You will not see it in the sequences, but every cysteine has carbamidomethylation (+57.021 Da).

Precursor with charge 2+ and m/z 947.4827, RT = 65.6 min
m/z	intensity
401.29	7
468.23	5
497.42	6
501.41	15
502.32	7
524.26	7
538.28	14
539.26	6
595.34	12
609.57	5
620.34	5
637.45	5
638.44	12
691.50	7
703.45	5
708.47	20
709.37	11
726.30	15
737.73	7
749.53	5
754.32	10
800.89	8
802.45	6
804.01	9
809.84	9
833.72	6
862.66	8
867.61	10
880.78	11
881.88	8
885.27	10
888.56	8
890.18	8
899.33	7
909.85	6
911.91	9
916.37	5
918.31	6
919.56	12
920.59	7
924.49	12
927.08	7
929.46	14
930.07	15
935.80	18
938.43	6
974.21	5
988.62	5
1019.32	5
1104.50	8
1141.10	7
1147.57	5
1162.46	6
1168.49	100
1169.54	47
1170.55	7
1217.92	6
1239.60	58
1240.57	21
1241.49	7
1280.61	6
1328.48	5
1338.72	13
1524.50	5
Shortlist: {"GITVNAVAPGFIDTDM(+15.99)TR": "probable"}
Formula: C81H132N22O28S
Share of listed intensity explained: 47%
Residues whose order the peaks leave open: G1-A6, P9-F11, D13-T14, D15-R18
Matched peaks:
401.29	7	unassigned
468.23	5	b(5)-NH3
497.42	6	unassigned
501.41	15	unassigned
502.32	7	unassigned
524.26	7	unassigned
538.28	14	y(4)
539.26	6	unassigned
595.34	12	unassigned
609.57	5	unassigned
620.34	5	y(11)²⁺
637.45	5	b(7)-H2O
638.44	12	b(7)-NH3
691.50	7	unassigned
703.45	5	unassigned
708.47	20	b(8)-H2O
709.37	11	unassigned
726.30	15	b(8)
737.73	7	unassigned
749.53	5	unassigned
754.32	10	y(6)
800.89	8	unassigned
802.45	6	unassigned
804.01	9	unassigned
809.84	9	unassigned
833.72	6	unassigned
862.66	8	y(16)²⁺ or b(10)-H2O
867.61	10	y(7)
880.78	11	unassigned
881.88	8	unassigned
885.27	10	unassigned
888.56	8	unassigned
890.18	8	unassigned
899.33	7	unassigned
909.85	6	unassigned
911.91	9	unassigned
916.37	5	unassigned
918.31	6	unassigned
919.56	12	unassigned
920.59	7	unassigned
924.49	12	unassigned
927.08	7	unassigned
929.46	14	unassigned
930.07	15	unassigned
935.80	18	unassigned
938.43	6	unassigned
974.21	5	unassigned
988.62	5	unassigned
1019.32	5	unassigned
1104.50	8	unassigned
1141.10	7	unassigned
1147.57	5	unassigned
1162.46	6	unassigned
1168.49	100	y(10)
1169.54	47	y(10) isotope
1170.55	7	unassigned
1217.92	6	unassigned
1239.60	58	y(11)
1240.57	21	y(11) isotope
1241.49	7	unassigned
1280.61	6	unassigned
1328.48	5	unassigned
1338.72	13	y(12)
1524.50	5	unassigned

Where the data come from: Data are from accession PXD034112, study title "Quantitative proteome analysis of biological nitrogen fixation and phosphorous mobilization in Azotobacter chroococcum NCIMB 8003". The digestion used trypsin. Note that the data were acquired on Orbitrap Fusion with CID fragmentation. Low-resolution MS/MS; allow 0.5 m/z on fragment masses.